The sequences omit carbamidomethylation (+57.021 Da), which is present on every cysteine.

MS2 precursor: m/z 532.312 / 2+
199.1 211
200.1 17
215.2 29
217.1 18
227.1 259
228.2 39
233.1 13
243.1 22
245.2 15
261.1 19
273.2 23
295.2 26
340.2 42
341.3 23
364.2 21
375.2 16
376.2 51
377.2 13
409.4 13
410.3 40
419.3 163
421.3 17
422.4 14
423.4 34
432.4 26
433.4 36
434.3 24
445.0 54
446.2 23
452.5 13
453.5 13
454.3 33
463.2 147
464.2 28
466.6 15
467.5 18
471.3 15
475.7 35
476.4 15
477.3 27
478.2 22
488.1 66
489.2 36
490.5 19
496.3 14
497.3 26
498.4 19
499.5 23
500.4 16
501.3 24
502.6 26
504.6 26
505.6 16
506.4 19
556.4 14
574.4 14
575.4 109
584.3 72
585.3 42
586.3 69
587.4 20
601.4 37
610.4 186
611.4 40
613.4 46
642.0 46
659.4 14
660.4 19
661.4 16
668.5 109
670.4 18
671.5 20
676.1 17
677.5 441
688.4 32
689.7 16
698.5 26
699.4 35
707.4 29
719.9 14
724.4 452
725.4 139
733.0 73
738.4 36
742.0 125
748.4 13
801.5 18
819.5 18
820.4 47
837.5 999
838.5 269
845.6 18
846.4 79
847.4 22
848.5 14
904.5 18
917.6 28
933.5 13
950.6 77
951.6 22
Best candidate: ILINFSTQK
Conf.: 0.99
PTMs: none
Molecular formula: C49H82N12O14
Monoisotopic mass: 1062.6073 Da
Explained intensity: 56%
Protein's organism: Mesomycoplasma hyopneumoniae
Measured neutral mass: 1062.609 Da
Residues the ladder does not order: T7-Q8
Identified fragments:
199.1: a2
227.1: b2
340.2: b3
376.2: y3
377.2: y3 13C
419.3: y7^2
454.3: b4
463.2: y4
464.2: y4 13C
584.3: b5-17
601.4: b5
610.4: y5
611.4: y5 13C
688.4: b6
707.4: y6-17
724.4: y6
725.4: y6 13C
820.4: y7-17
837.5: y7
838.5: y7 13C
917.6: b8
950.6: y8
951.6: y8 13C

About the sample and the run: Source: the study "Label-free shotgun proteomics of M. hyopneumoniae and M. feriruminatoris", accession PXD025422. Species in the dataset: Mesomycoplasma hyopneumoniae 232 and Mycoplasma feriruminatoris. Whole-proteome label-free shotgun comparison of a slow-growing mycoplasma (M. hyopneumoniae) and a fast-growing one (M. feriruminatoris) to study proteome features linked to growth rate. Cells of each species were grown in their own medium, lysed with urea or SDS buffer, with two biological replicates per condition and species. Experimental condition: strain: 232; material: cells; medium: Hayflick medium without glucose with 0.5% sodium pyruvate; time: 48 h growth. Digestion: trypsin. The peptide ions were fragmented by CID; the mass spectrometer was LTQ Orbitrap Velos. Fragment tolerance: 0.5 m/z.